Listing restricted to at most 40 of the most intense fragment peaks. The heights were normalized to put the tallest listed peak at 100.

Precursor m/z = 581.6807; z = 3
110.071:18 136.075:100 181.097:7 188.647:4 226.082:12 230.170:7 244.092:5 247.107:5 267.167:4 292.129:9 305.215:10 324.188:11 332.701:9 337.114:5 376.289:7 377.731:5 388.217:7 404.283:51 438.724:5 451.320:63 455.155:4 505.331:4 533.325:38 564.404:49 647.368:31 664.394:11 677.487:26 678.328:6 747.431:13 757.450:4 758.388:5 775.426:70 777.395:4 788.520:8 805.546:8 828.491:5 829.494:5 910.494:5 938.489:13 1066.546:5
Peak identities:
- 451.32: y1 +K[TMTpro]
- 564.40: y2 +L
- 677.49: y3 +L
- 805.55: y4 +Q
- 404.28: b1 +[TMTpro]-V
- 533.33: b2 +E
- 647.37: b3 +N
- 775.43: b4 +Q
- 938.49: b5 +Y
- 1066.55: b6 +Q
- 788.52: y4-NH3
- 376.29: a1
- 505.33: a2
- 747.43: a4
- 910.49: a5
- 226.08: internal EN-H2O
- 244.09: internal EN
- 292.13: internal QY
- 136.08: immonium Y
- 305.22: intact tag
Best candidate: [TMTpro]-VENQYQLLK[TMTpro]
Est. probability: 99%
Alternative assignments: none
Molecular formula: C67[13C]14H133N15[15N]4O22 | Calculated mass: 1742.0224 Da | Error: -1.2 ppm | Backbone bonds with an ion: 8 of 8 | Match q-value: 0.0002 | Taxon: Homo sapiens | Observed mass: 1742.020 Da | Order taken from the database: none

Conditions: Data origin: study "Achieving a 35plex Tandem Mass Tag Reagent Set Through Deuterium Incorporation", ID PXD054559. organism=Homo sapiens. Proteins were proteolysed with trypsin. Fragmentation: HCD.